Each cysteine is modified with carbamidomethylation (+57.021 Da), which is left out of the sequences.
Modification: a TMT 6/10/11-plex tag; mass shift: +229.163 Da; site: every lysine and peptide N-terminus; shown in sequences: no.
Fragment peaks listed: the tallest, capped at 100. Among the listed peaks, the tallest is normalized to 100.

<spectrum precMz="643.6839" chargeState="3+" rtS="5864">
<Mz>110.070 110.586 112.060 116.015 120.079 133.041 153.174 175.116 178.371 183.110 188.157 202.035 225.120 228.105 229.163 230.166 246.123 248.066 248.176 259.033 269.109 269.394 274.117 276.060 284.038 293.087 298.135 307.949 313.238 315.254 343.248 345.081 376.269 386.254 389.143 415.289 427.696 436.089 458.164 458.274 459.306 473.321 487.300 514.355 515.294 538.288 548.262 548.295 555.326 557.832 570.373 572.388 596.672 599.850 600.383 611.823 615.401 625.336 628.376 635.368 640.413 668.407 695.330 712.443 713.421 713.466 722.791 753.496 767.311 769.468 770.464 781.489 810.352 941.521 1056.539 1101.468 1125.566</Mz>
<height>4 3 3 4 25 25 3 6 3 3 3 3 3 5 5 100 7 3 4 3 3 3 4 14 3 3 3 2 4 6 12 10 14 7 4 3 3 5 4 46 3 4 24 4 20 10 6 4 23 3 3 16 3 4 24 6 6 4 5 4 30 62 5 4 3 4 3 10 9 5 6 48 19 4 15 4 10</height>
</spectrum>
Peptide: LDPILCDCILE[Dehydrated]K
Match confidence: probable, 90%
Not ruled out: none
Share of listed intensity explained: 58%
Cleavages seen: 11 of 11
From protein: Eukaryotic translation initiation factor 2D (Eif2d, Q61211)
Protein positions: 422-433
Species: Mus musculus
Order taken from the database: none
What each peak is: 230.166 [cleaved tag], 668.407 [b4], 781.489 [b5], 458.274 [b2], 640.413 [a4], 133.041 [C(cam) immonium], 487.300 [y2], 600.383 [y3], 555.326 [b3], 1056.539 [b7], 376.269 [y1], 343.248 [b1], 753.496 [a5], 315.254 [a1], 436.089 [internal CDC], 389.143 [internal LCD], 941.521 [b6], 713.466 [y4]

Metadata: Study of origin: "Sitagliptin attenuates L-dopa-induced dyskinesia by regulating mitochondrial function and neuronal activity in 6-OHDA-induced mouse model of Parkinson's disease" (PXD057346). The sample is from Mus musculus. Sample details: run type: fraction series; material: striatum; mixed conditions: vehicle + L-dopa and sitagliptin + L-dopa; fraction: fraction 01. Cleavage enzyme: trypsin. Acquired on Orbitrap Exploris 240 with HCD.